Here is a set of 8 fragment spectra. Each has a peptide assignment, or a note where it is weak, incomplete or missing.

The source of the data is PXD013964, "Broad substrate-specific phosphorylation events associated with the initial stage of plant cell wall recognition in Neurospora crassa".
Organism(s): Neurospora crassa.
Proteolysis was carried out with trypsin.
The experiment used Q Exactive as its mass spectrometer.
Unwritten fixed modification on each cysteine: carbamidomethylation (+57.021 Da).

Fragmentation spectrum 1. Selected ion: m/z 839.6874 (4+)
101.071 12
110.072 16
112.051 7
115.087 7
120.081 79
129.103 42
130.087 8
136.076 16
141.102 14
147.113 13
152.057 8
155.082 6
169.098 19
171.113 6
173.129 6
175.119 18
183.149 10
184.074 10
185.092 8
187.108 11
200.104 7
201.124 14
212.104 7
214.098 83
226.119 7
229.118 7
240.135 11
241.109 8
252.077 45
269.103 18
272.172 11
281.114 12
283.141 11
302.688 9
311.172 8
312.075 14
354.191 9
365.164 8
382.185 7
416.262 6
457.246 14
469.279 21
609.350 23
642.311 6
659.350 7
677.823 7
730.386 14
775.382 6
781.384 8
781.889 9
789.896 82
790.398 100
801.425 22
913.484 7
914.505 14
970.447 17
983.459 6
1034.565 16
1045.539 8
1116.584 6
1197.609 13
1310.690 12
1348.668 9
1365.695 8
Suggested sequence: ASLSPRPLPDPTS[+79.9663]PSRPLPIPANPM[+15.9949]LSPPQK with an M+1 precursor
ID confidence: 35%
Other possibilities: ASLSPRPLPDPTSPS[+79.9663]RPLPIPANPM[+15.9949]LSPPQK with an M+1 precursor, probability 5%; ASLSPRPLPDPT[+79.9663]SPSRPLPIPANPM[+15.9949]LSPPQK with an M+1 precursor, probability 5%
Localization is not certain.
Interpreted peaks under the best match:
101.071 12 imm(Q)
110.072 16 ?
112.051 7 ?
115.087 7 ?
120.081 79 ?
129.103 42 y1-H2O
130.087 8 y1-NH3
136.076 16 ?
141.102 14 ?
147.113 13 y1
152.057 8 ?
155.082 6 ?
169.098 19 ?
171.113 6 ?
173.129 6 ?
175.119 18 ?
183.149 10 ?
184.074 10 ?
185.092 8 ?
187.108 11 ?
200.104 7 ?
201.124 14 ?
212.104 7 ?
214.098 83 ?
226.119 7 ?
229.118 7 ?
240.135 11 ?
241.109 8 ?
252.077 45 ?
269.103 18 ?
272.172 11 ?
281.114 12 ?
283.141 11 ?
302.688 9 ?
311.172 8 ?
312.075 14 ?
354.191 9 ?
365.164 8 ?
382.185 7 ?
416.262 6 ?
457.246 14 y8++
469.279 21 y4
609.350 23 ?
642.311 6 ?
659.350 7 ?
677.823 7 ?
730.386 14 ?
775.382 6 ?
781.384 8 ?
781.889 9 ?
789.896 82 ?
790.398 100 ?
801.425 22 ?
913.484 7 y8
914.505 14 ?
970.447 17 ?
983.459 6 ?
1034.565 16 b10
1045.539 8 ?
1116.584 6 ?
1197.609 13 ?
1310.690 12 ?
1348.668 9 ?
1365.695 8 ?

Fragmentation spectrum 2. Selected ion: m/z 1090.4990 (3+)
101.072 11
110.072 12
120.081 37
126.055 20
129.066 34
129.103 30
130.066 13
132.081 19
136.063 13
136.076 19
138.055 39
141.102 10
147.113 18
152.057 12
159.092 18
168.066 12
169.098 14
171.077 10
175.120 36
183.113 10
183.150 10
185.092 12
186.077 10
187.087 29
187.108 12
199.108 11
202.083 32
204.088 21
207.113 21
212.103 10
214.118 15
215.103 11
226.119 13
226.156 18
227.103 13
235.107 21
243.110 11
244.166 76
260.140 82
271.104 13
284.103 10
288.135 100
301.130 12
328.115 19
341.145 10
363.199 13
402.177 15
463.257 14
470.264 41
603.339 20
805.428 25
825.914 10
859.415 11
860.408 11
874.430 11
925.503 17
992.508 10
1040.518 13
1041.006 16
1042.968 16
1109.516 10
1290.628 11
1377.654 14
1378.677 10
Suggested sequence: TWNSSTGSNQNTSTTLLSTVSES[+79.9663]PTHPEPK with an M+1 precursor
ID confidence: 75%
Other possibilities: TWNSSTGSNQNTSTTLLSTVS[+79.9663]ESPTHPEPK with an M+1 precursor, probability 5%; TWNSSTGSNQNTSTTLLST[+79.9663]VSESPTHPEPK with an M+1 precursor, probability 5%
Localization is not certain.
Interpreted peaks under the best match:
101.072 11 imm(Q)
110.072 12 imm(H)
120.081 37 ?
126.055 20 ?
129.066 34 ?
129.103 30 y1-H2O
130.066 13 ?
132.081 19 ?
136.063 13 ?
136.076 19 ?
138.055 39 ?
141.102 10 ?
147.113 18 y1
152.057 12 ?
159.092 18 imm(W)
168.066 12 ?
169.098 14 ?
171.077 10 ?
175.120 36 ?
183.113 10 ?
183.150 10 ?
185.092 12 ?
186.077 10 ?
187.087 29 ?
187.108 12 y3++
199.108 11 ?
202.083 32 ?
204.088 21 ?
207.113 21 ?
212.103 10 ?
214.118 15 ?
215.103 11 ?
226.119 13 ?
226.156 18 y2-H2O
227.103 13 ?
235.107 21 ?
243.110 11 ?
244.166 76 y2
260.140 82 a2
271.104 13 ?
284.103 10 ?
288.135 100 b2
301.130 12 ?
328.115 19 ?
341.145 10 ?
363.199 13 ?
402.177 15 b3
463.257 14 ?
470.264 41 y4
603.339 20 ?
805.428 25 y7
825.914 10 ?
859.415 11 ?
860.408 11 ?
874.430 11 ?
925.503 17 ?
992.508 10 ?
1040.518 13 ?
1041.006 16 ?
1042.968 16 ?
1109.516 10 ?
1290.628 11 y12-H3PO4
1377.654 14 ?
1378.677 10 ?

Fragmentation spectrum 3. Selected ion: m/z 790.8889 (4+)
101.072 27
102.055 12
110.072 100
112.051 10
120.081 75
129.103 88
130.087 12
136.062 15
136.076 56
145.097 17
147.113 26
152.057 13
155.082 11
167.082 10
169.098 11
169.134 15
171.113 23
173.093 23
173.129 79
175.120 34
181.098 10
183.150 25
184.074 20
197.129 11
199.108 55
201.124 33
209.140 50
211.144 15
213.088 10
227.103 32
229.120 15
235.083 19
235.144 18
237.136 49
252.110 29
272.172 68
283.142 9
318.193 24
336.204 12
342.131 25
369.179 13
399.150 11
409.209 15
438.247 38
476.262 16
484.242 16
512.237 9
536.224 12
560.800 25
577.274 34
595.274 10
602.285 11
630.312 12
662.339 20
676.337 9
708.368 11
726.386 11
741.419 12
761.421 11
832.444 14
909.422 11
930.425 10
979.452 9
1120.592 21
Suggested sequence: TVPEDGLTLPENHVVATEDVIAVSHPS[+79.9663]PR with an M+1 precursor
ID confidence: 55%
Interpreted peaks:
101.072 27 ?
102.055 12 imm(E)
110.072 100 imm(H)
112.051 10 ?
120.081 75 ?
129.103 88 ?
130.087 12 ?
136.062 15 ?
136.076 56 ?
145.097 17 ?
147.113 26 ?
152.057 13 ?
155.082 11 ?
167.082 10 ?
169.098 11 ?
169.134 15 ?
171.113 23 ?
173.093 23 ?
173.129 79 a2
175.120 34 y1
181.098 10 ?
183.150 25 ?
184.074 20 ?
197.129 11 ?
199.108 55 ?
201.124 33 b2
209.140 50 ?
211.144 15 ?
213.088 10 ?
227.103 32 ?
229.120 15 ?
235.083 19 ?
235.144 18 ?
237.136 49 ?
252.110 29 ?
272.172 68 y2
283.142 9 ?
318.193 24 ?
336.204 12 int(HVV)
342.131 25 int(PED)
369.179 13 ?
399.150 11 int(PEDG)
409.209 15 b4-H2O
438.247 38 y4-H3PO4
476.262 16 ?
484.242 16 ?
512.237 9 int(PEDGL)
536.224 12 y4
560.800 25 ?
577.274 34 int(PENHV)
595.274 10 ?
602.285 11 ?
630.312 12 ?
662.339 20 y6-H3PO4
676.337 9 ?
708.368 11 ?
726.386 11 ?
741.419 12 ?
761.421 11 ?
832.444 14 y8-H3PO4
909.422 11 ?
930.425 10 y8
979.452 9 ?
1120.592 21 ?

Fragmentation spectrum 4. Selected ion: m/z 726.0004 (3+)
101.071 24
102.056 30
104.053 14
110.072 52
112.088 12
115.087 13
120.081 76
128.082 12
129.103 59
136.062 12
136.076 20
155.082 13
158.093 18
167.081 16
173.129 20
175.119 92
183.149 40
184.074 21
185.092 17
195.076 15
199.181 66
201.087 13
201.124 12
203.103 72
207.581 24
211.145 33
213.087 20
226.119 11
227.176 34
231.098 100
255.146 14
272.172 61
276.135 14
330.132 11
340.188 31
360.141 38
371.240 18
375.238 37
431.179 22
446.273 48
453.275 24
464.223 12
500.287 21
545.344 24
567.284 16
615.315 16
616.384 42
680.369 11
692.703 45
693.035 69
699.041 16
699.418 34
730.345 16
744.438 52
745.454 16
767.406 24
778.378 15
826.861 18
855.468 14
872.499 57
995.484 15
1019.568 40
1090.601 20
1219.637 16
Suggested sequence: TVS[+79.9663]KIEAM[+15.9949]EEGHSLGYATR with an M+1 precursor
ID confidence: 60%
Interpreted peaks:
101.071 24 ?
102.056 30 imm(E)
104.053 14 imm(M)
110.072 52 imm(H)
112.088 12 imm(R-NH3)
115.087 13 ?
120.081 76 ?
128.082 12 ?
129.103 59 ?
136.062 12 ?
136.076 20 imm(Y)
155.082 13 ?
158.093 18 y1-NH3
167.081 16 ?
173.129 20 a2
175.119 92 y1
183.149 40 ?
184.074 21 ?
185.092 17 ?
195.076 15 ?
199.181 66 ?
201.087 13 ?
201.124 12 b2
203.103 72 ?
207.581 24 ?
211.145 33 ?
213.087 20 ?
226.119 11 ?
227.176 34 ?
231.098 100 ?
255.146 14 ?
272.172 61 ?
276.135 14 ?
330.132 11 ?
340.188 31 ?
360.141 38 ?
371.240 18 ?
375.238 37 ?
431.179 22 ?
446.273 48 ?
453.275 24 ?
464.223 12 ?
500.287 21 ?
545.344 24 ?
567.284 16 y5
615.315 16 ?
616.384 42 ?
680.369 11 y6
692.703 45 ?
693.035 69 ?
699.041 16 ?
699.418 34 ?
730.345 16 ?
744.438 52 ?
745.454 16 ?
767.406 24 y7
778.378 15 ?
826.861 18 ?
855.468 14 ?
872.499 57 ?
995.484 15 ?
1019.568 40 ?
1090.601 20 ?
1219.637 16 ?

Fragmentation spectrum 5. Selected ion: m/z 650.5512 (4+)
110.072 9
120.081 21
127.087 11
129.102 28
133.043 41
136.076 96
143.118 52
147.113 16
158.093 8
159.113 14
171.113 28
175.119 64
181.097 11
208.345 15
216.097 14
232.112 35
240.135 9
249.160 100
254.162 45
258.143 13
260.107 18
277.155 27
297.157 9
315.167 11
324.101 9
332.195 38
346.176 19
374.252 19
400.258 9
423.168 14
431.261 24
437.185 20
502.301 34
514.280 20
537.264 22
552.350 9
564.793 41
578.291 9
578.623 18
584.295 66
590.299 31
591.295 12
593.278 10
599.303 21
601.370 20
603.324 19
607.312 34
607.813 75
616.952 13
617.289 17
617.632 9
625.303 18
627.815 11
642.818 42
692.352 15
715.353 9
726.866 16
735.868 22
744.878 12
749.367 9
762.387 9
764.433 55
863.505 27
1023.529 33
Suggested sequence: GLSGLSQSNDASVSS[+79.9663]PAAERDDAKR with an M+1 precursor
ID confidence: 85%
Chemical formula: C100H169N34O45P
Share of listed intensity explained: 22%
Bond coverage: 7 of 24
Residues whose order the peaks leave open: G1-L2, L5-S15, P16-A18, E19-D22, A23-K24
Interpreted peaks:
110.072 9 ?
120.081 21 ?
127.087 11 ?
129.102 28 ?
133.043 41 ?
136.076 96 ?
143.118 52 a2
147.113 16 ?
158.093 8 y1-NH3
159.113 14 ?
171.113 28 b2
175.119 64 y1
181.097 11 ?
208.345 15 ?
216.097 14 ?
232.112 35 ?
240.135 9 b3-H2O
249.160 100 ?
254.162 45 ?
258.143 13 b3
260.107 18 ?
277.155 27 ?
297.157 9 y7+++
315.167 11 b4
324.101 9 ?
332.195 38 ?
346.176 19 ?
374.252 19 y3
400.258 9 ?
423.168 14 ?
431.261 24 ?
437.185 20 ?
502.301 34 ?
514.280 20 ?
537.264 22 ?
552.350 9 ?
564.793 41 y10++
578.291 9 ?
578.623 18 ?
584.295 66 ?
590.299 31 ?
591.295 12 ?
593.278 10 ?
599.303 21 y11-H3PO4++
601.370 20 ?
603.324 19 ?
607.312 34 ?
607.813 75 ?
616.952 13 ?
617.289 17 ?
617.632 9 ?
625.303 18 ?
627.815 11 ?
642.818 42 y12-H3PO4++
692.352 15 y13-H3PO4++
715.353 9 ?
726.866 16 ?
735.868 22 y14-H3PO4++
744.878 12 ?
749.367 9 ?
762.387 9 ?
764.433 55 ?
863.505 27 ?
1023.529 33 ?

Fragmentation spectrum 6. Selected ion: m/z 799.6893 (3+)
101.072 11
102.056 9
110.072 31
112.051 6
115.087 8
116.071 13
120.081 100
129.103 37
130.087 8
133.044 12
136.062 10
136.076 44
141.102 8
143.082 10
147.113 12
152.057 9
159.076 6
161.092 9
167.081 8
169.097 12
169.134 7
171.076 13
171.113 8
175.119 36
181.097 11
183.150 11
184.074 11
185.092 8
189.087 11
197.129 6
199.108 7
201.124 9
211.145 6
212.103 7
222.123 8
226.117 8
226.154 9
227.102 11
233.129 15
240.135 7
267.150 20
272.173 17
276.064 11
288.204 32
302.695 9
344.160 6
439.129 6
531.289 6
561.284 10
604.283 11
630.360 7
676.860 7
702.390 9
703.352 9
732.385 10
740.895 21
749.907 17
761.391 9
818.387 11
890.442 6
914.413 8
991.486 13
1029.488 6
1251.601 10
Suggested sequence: RSYS[+79.9663]QVDQTPYTEMVQDLR with an M+1 precursor
ID confidence: 55%
Other possibilities: RS[+79.9663]YSQVDQTPYTEMVQDLR with an M+1 precursor, probability 35%; RSYSQVDQT[+79.9663]PYTEMVQDLR with an M+1 precursor, probability 5%
Localization is not certain.
Interpreted peaks under the best match:
101.072 11 imm(Q)
102.056 9 imm(E)
110.072 31 ?
112.051 6 ?
115.087 8 ?
116.071 13 ?
120.081 100 ?
129.103 37 ?
130.087 8 ?
133.044 12 ?
136.062 10 ?
136.076 44 imm(Y)
141.102 8 ?
143.082 10 ?
147.113 12 ?
152.057 9 ?
159.076 6 ?
161.092 9 ?
167.081 8 ?
169.097 12 ?
169.134 7 ?
171.076 13 ?
171.113 8 ?
175.119 36 y1
181.097 11 ?
183.150 11 ?
184.074 11 ?
185.092 8 ?
189.087 11 ?
197.129 6 ?
199.108 7 ?
201.124 9 ?
211.145 6 ?
212.103 7 ?
222.123 8 ?
226.117 8 ?
226.154 9 ?
227.102 11 ?
233.129 15 ?
240.135 7 ?
267.150 20 ?
272.173 17 ?
276.064 11 ?
288.204 32 y2
302.695 9 ?
344.160 6 ?
439.129 6 ?
531.289 6 y4
561.284 10 ?
604.283 11 b5-H3PO4
630.360 7 y5
676.860 7 ?
702.390 9 ?
703.352 9 b6-H3PO4
732.385 10 ?
740.895 21 ?
749.907 17 ?
761.391 9 y6
818.387 11 b7-H3PO4
890.442 6 y7
914.413 8 ?
991.486 13 y8
1029.488 6 ?
1251.601 10 y10

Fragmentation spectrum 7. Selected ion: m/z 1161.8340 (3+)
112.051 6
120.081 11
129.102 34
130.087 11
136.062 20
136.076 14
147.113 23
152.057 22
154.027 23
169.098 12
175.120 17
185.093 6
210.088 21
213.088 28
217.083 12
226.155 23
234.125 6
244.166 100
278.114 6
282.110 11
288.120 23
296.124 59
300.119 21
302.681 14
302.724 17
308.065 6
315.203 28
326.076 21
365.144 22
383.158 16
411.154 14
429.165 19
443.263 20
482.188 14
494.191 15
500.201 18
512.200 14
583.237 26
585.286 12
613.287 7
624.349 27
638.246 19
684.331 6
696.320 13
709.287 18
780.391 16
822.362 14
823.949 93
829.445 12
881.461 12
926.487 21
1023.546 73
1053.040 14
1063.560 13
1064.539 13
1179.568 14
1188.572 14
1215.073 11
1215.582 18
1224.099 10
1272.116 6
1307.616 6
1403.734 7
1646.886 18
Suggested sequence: GST[+79.9663]PDSEALAS[+79.9663]SDDEVDPLRQEPPPTSTQAPK with an M+1 precursor
ID confidence: 35%
Other possibilities: GST[+79.9663]PDSEALASS[+79.9663]DDEVDPLRQEPPPTSTQAPK with an M+1 precursor, probability 25%; GS[+79.9663]TPDSEALAS[+79.9663]SDDEVDPLRQEPPPTSTQAPK with an M+1 precursor, probability 15%; GS[+79.9663]TPDSEALASS[+79.9663]DDEVDPLRQEPPPTSTQAPK with an M+1 precursor, probability 10%
Localization is not certain.
Interpreted peaks under the best match:
112.051 6 ?
120.081 11 ?
129.102 34 y1-H2O
130.087 11 y1-NH3
136.062 20 ?
136.076 14 ?
147.113 23 y1
152.057 22 ?
154.027 23 ?
169.098 12 ?
175.120 17 ?
185.093 6 ?
210.088 21 ?
213.088 28 ?
217.083 12 ?
226.155 23 y2-H2O
234.125 6 ?
244.166 100 y2
278.114 6 ?
282.110 11 int(PDS-H2O)
288.120 23 int(SEA)
296.124 59 ?
300.119 21 int(PDS)
302.681 14 ?
302.724 17 ?
308.065 6 b3-H2O
315.203 28 y3
326.076 21 b3
365.144 22 ?
383.158 16 ?
411.154 14 ?
429.165 19 int(PDSE)
443.263 20 y4
482.188 14 ?
494.191 15 ?
500.201 18 int(PDSEA)
512.200 14 ?
583.237 26 ?
585.286 12 ?
613.287 7 int(PDSEAL)
624.349 27 int(PLRQE)
638.246 19 ?
684.331 6 ?
696.320 13 ?
709.287 18 ?
780.391 16 ?
822.362 14 ?
823.949 93 y15++
829.445 12 y8
881.461 12 y16++
926.487 21 y9
1023.546 73 y10
1053.040 14 y19++
1063.560 13 ?
1064.539 13 ?
1179.568 14 ?
1188.572 14 y22-H3PO4++
1215.073 11 ?
1215.582 18 ?
1224.099 10 y23-H3PO4++
1272.116 6 ?
1307.616 6 ?
1403.734 7 ?
1646.886 18 y15

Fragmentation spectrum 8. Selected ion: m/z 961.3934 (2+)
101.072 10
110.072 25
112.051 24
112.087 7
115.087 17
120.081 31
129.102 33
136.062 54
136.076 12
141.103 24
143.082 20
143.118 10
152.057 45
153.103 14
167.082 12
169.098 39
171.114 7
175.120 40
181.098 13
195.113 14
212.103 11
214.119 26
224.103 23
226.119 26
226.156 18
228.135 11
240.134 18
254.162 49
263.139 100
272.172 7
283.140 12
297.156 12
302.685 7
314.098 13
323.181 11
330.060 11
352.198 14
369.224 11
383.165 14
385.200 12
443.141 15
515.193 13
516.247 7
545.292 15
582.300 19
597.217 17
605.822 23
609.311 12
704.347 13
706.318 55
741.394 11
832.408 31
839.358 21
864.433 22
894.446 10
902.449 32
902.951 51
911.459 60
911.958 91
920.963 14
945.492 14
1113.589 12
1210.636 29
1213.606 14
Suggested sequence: S[+79.9663]M[+15.9949]TNT[+79.9663]PPALGAGGMVNAR with an M+1 precursor
ID confidence: 60%
Other possibilities: S[+79.9663]M[+15.9949]T[+79.9663]NTPPALGAGGMVNAR with an M+1 precursor, probability 5%
Localization is not certain.
Interpreted peaks under the best match:
101.072 10 ?
110.072 25 ?
112.051 24 ?
112.087 7 imm(R-NH3)
115.087 17 ?
120.081 31 ?
129.102 33 ?
136.062 54 ?
136.076 12 ?
141.103 24 ?
143.082 20 ?
143.118 10 ?
152.057 45 ?
153.103 14 ?
167.082 12 ?
169.098 39 ?
171.114 7 ?
175.120 40 y1
181.098 13 ?
195.113 14 ?
212.103 11 ?
214.119 26 ?
224.103 23 ?
226.119 26 ?
226.156 18 ?
228.135 11 ?
240.134 18 ?
254.162 49 ?
263.139 100 ?
272.172 7 ?
283.140 12 ?
297.156 12 ?
302.685 7 ?
314.098 13 ?
323.181 11 ?
330.060 11 ?
352.198 14 ?
369.224 11 ?
383.165 14 ?
385.200 12 ?
443.141 15 ?
515.193 13 ?
516.247 7 ?
545.292 15 ?
582.300 19 ?
597.217 17 ?
605.822 23 y13++
609.311 12 ?
704.347 13 y7
706.318 55 ?
741.394 11 ?
832.408 31 y9
839.358 21 ?
864.433 22 ?
894.446 10 ?
902.449 32 ?
902.951 51 ?
911.459 60 ?
911.958 91 ?
920.963 14 ?
945.492 14 y10
1113.589 12 y12
1210.636 29 y13
1213.606 14 ?